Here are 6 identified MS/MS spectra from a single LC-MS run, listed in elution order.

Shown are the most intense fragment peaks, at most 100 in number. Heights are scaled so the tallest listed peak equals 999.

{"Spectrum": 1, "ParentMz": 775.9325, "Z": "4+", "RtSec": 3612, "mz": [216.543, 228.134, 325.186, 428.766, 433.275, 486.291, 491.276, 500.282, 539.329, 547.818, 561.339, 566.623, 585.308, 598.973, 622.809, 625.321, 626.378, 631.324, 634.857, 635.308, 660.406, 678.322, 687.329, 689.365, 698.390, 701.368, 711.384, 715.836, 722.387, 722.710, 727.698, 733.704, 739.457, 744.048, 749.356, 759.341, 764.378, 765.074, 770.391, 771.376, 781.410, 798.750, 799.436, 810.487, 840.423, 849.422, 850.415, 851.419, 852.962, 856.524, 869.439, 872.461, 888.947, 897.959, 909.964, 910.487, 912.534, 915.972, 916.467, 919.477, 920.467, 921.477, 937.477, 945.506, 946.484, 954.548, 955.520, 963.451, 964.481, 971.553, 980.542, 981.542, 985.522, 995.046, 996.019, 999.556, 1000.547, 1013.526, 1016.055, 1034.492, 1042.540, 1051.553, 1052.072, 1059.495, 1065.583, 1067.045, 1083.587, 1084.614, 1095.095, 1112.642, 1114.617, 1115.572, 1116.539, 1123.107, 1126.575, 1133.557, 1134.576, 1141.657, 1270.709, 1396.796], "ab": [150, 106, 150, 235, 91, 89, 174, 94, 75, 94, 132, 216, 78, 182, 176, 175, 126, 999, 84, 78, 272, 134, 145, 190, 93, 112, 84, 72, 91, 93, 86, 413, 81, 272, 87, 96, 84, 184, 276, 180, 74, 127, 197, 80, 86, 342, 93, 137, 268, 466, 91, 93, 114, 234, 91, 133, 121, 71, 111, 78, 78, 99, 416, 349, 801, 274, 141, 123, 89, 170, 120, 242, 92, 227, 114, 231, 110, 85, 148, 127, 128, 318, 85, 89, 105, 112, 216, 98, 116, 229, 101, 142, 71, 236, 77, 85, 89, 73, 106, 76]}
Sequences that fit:
* VTNRNITLSLVANPSHLEAVDPVVQGKTK: 99%
Labelled peaks: {"y4": 433.275, "y5": 561.339, "y6": 660.406, "y8": 856.524, "y8^2": 428.766, "y9": 971.553, "y11": 1141.657, "y12": 1270.709, "y16^2": 852.962, "y18^2": 945.506, "y19^2": 995.046, "y21^2": 1095.095, "b5": 585.308, "b6": 698.390, "b7": 799.436, "b8": 912.534, "b9": 999.556, "b9^2": 500.282, "b10": 1112.642, "b13": 1396.796, "b18^2": 980.542, "b19^2": 1016.055, "b20^2": 1065.583, "b21^2": 1123.107, "b22^3": 781.410, "b28^3": 985.522, "b9-18": 981.542, "b9-18^2": 491.276, "b10-18^2": 547.818}

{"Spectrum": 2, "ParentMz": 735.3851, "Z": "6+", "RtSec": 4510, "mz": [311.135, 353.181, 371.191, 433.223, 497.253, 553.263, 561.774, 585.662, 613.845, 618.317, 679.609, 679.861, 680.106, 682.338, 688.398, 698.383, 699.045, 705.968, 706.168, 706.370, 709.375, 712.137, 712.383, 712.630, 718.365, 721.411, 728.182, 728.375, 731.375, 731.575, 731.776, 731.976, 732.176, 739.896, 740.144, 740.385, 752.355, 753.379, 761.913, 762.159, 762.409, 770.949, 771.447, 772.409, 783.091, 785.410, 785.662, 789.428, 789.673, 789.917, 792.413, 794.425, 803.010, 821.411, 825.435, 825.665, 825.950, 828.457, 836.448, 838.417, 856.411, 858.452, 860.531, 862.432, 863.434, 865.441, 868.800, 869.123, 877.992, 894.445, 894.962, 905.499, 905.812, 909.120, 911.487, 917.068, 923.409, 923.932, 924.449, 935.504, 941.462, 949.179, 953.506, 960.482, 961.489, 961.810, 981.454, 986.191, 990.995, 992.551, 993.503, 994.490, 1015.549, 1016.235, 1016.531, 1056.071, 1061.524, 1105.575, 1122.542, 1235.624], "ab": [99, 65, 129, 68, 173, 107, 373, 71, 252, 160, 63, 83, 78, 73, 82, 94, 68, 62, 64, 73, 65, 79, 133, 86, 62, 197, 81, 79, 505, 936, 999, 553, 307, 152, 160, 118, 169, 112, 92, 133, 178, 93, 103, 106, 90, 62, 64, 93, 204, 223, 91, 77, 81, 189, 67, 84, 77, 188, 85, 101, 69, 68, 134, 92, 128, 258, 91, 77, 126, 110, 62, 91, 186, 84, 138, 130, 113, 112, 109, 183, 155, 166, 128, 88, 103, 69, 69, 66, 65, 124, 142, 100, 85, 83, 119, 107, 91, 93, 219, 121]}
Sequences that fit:
* KLHDEEIQELQAQIQEQHVQIDVDVSKPDLTAALRDVR: 90%
Labelled peaks: {"y11^2": 613.845, "y13^2": 721.411, "y14^2": 770.949, "y15^2": 828.457, "y16^2": 877.992, "y16^3": 585.662, "y17^2": 935.504, "y19^2": 1056.071, "y21^3": 783.091, "y23^3": 868.800, "y24^3": 911.487, "y25^3": 949.179, "y27^3": 1015.549, "b6": 752.355, "b7": 865.441, "b7^2": 433.223, "b8": 993.503, "b8^2": 497.253, "b9": 1122.542, "b9^2": 561.774, "b10": 1235.624, "b10^2": 618.317, "b11^2": 682.338, "b9-17^2": 553.263, "int EIQ-18": 353.181, "int EIQ": 371.191, "y14^2 iso1": 771.447}

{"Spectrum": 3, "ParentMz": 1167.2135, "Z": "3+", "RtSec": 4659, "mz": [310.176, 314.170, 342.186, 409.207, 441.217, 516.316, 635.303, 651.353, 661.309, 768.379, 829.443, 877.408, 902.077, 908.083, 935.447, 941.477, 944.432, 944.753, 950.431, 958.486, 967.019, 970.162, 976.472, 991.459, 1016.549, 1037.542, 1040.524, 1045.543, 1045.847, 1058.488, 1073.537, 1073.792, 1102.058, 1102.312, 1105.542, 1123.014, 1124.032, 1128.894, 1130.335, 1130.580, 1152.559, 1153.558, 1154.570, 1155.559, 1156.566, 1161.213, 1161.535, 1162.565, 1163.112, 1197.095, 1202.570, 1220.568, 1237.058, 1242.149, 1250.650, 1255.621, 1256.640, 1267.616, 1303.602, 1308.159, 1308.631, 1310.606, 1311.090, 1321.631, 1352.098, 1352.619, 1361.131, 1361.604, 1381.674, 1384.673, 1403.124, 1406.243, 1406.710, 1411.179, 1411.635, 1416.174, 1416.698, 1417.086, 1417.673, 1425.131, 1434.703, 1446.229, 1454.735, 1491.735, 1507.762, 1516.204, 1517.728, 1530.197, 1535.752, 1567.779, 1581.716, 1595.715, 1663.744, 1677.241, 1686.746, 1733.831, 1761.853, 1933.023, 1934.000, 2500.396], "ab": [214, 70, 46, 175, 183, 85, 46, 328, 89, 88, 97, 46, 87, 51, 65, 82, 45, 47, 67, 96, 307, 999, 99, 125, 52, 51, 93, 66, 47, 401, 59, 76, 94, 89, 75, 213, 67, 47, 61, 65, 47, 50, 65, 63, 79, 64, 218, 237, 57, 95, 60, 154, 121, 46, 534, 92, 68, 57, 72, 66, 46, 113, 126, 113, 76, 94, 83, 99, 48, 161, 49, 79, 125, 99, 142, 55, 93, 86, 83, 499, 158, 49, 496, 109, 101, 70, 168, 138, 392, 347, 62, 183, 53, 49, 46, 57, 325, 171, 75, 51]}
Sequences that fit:
* DVVVDLVCYRRNGHNEMDEPMFTQPLMYK: 90%
Labelled peaks: {"y2": 310.176, "y3": 441.217, "y5": 651.353, "y10": 1255.621, "y11": 1384.673, "b3": 314.170, "b16^2": 935.447, "b18^2": 1058.488, "b19^2": 1123.014, "b21^2": 1237.058, "b22^2": 1310.606, "b23^2": 1361.131, "b24^2": 1425.131, "b26^2": 1530.197, "b27^2": 1595.715, "b28^2": 1677.241, "b23-18^2": 1352.098, "b23-17^2": 1352.619, "precursor-18^3": 1161.213, "precursor-17^3": 1161.535, "int PLM": 342.186}

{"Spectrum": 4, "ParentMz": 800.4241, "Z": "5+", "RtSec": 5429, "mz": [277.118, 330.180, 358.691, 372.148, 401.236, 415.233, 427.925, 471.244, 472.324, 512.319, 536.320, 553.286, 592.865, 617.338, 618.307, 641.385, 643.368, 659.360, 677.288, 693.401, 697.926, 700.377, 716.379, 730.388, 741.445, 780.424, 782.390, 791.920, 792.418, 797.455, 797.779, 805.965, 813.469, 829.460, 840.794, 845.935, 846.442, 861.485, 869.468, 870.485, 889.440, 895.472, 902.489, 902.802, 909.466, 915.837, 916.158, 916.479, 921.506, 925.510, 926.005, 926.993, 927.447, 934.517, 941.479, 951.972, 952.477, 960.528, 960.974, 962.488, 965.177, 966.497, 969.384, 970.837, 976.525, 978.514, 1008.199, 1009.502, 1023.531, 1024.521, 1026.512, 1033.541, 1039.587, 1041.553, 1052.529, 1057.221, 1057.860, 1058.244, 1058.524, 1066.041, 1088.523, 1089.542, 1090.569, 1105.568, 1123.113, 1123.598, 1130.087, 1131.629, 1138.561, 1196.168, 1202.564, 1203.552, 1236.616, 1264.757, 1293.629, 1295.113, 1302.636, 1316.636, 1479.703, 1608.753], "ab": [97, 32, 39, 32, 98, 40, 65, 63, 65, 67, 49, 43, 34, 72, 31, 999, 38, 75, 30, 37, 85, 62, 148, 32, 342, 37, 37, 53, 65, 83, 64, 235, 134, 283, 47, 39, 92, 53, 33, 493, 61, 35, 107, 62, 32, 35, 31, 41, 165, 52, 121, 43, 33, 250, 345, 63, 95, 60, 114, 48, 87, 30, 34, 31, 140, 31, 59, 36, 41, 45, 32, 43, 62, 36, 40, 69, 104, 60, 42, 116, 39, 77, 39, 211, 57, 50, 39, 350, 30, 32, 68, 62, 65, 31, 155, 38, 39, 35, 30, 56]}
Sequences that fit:
* RELLM(ox)GIFEMGWEKPSPIQEESIPIALSGRDILAR: 99%
Labelled peaks: {"y4": 472.324, "y10^2": 536.320, "y11^2": 592.865, "y12^2": 641.385, "y12^3": 427.925, "y13^2": 697.926, "y14^2": 741.445, "y15^2": 805.965, "y16^2": 870.485, "y17^2": 934.517, "y19^2": 1039.587, "y19^3": 693.401, "y21^2": 1131.629, "y22^3": 797.455, "y24^3": 902.489, "y25^3": 921.506, "y26^3": 965.177, "y27^3": 1008.199, "y28^3": 1057.221, "b4": 512.319, "b5": 659.360, "b5^2": 330.180, "b6": 716.379, "b6^2": 358.691, "b7": 829.460, "b7^2": 415.233, "b8": 976.525, "b9": 1105.568, "b9^2": 553.286, "b10": 1236.616, "b11": 1293.629, "b12": 1479.703, "b13": 1608.753, "b16^2": 960.974, "b17^2": 1009.502, "b18^2": 1066.041, "b19^2": 1130.087, "b22^2": 1302.636, "y12-17": 1264.757, "y16-18^2": 861.485, "y17-18^2": 925.510, "y17-17^2": 926.005, "y21-17^2": 1123.113, "b9-17": 1088.523, "b16-18^2": 951.972, "int FE": 277.118, "b16-18^2 iso1": 952.477}

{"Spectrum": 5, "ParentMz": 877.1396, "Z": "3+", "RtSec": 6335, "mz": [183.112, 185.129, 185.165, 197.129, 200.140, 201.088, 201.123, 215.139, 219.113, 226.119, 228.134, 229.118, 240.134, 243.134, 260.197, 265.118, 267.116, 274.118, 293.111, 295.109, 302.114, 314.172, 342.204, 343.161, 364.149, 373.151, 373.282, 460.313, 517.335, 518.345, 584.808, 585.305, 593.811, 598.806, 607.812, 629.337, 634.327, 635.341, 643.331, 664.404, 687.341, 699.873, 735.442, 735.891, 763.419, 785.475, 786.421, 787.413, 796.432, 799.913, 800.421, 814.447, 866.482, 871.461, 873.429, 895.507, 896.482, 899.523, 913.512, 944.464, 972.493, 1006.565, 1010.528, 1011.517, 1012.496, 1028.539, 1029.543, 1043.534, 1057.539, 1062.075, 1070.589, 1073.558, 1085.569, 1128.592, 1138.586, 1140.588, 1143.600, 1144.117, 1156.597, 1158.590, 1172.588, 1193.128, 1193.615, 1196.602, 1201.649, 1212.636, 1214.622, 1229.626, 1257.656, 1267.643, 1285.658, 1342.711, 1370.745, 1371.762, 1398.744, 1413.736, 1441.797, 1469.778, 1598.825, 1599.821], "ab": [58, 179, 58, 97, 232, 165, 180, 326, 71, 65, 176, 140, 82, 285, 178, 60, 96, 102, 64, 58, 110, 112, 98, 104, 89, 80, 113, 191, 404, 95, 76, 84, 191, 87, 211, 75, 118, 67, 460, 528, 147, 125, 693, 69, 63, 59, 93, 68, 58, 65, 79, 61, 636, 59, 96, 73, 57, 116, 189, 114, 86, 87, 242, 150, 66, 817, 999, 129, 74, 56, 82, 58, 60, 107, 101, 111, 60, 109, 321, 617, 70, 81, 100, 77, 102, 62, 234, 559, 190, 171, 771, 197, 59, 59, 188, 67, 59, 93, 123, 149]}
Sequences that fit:
* NLDFQDVLDKLADMGIAIRVASPK: 90%
Labelled peaks: {"y14": 1441.797, "y15^2": 785.475, "y17^2": 899.523, "y19^2": 1006.565, "y20^2": 1070.589, "y21^2": 1144.117, "y22^2": 1201.649, "b2": 228.134, "b3": 343.161, "b22^2": 1193.615, "y3-17": 314.172, "y20-17^2": 1062.075, "y22-17^2": 1193.128, "a2": 200.140, "precursor-17^3": 871.461}

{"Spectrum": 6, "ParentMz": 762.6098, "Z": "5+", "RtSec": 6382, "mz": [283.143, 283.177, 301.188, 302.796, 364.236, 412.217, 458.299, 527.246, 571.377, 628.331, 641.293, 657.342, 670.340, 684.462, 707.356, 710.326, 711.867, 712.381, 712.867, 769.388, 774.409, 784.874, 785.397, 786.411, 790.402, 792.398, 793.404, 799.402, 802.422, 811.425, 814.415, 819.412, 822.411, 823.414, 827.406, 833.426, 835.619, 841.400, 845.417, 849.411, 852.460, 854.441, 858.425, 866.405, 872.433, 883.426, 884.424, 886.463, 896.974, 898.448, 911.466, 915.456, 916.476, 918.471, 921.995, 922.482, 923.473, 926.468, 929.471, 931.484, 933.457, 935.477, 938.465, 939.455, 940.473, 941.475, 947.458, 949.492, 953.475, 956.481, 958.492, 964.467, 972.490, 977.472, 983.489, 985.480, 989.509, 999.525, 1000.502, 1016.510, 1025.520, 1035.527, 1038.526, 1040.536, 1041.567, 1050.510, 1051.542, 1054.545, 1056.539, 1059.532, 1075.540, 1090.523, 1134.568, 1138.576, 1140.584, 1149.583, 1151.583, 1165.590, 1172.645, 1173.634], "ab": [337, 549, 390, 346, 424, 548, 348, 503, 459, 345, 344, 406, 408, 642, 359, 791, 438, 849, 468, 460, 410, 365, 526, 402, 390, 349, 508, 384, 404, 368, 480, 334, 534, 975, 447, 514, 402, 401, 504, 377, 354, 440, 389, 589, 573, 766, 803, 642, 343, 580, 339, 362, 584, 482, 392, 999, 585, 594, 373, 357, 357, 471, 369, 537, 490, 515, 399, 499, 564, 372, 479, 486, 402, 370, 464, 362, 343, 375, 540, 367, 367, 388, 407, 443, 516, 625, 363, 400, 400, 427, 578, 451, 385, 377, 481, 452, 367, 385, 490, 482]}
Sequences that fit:
* VDHVQMIVLDEADKLLSQDFVQIMEDIILTLPK: 90%
Labelled peaks: {"y4": 458.299, "y5": 571.377, "y6": 684.462, "y10": 1172.645, "b6": 710.326, "b7": 823.414, "b7^2": 412.217, "b8": 922.482, "b19^2": 1075.540, "b21^3": 799.402, "b24^3": 923.473, "b30^3": 1151.583, "b15-17^2": 845.417, "b20-17^2": 1140.584}

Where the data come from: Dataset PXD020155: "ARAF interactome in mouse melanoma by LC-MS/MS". Sample source (organism): Mus musculus. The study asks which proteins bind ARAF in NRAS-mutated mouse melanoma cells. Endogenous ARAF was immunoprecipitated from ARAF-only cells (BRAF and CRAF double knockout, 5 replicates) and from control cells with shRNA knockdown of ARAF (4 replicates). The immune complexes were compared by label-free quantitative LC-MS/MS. Conditions of this sample: strain: NRAS-mutated mouse melanoma cells; material: cultured melanoma cells; medium: HAM F-12 with 10% fetal bovine serum; extract: anti-ARAF immunoprecipitation, on-bead tryptic digest. enzyme=trypsin. Setup: Q Exactive HF-X, HCD.